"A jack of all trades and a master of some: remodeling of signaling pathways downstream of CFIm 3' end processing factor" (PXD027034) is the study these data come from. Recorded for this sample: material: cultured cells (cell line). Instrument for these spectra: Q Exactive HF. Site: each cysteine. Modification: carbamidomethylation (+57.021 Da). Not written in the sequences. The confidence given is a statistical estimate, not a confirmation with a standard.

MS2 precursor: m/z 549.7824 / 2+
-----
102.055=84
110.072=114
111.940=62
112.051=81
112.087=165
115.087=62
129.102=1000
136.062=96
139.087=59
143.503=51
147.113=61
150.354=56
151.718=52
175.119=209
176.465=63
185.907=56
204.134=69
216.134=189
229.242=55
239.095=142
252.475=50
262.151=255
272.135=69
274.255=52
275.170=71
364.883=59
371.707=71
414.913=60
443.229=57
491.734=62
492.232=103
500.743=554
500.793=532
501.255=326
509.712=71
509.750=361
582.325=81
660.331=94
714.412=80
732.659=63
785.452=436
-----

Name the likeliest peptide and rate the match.
SKAS(ph)LEKAGK
Confidence in the match: 99%

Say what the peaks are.
147.113 is y(1); 204.134 is y(2); 275.170 is y(3); 216.134 is b(2); 129.102 is y(1)-H2O; 714.412 is y(7)-H3PO4; 785.452 is y(8)-H3PO4; 500.793 is p-H3PO4²⁺; 102.055 is E immonium

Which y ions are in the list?
y1, y2 and y3.

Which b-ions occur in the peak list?
b2.

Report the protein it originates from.
Monocarboxylate transporter 1 (SLC16A1, P53985), residues 210 to 219.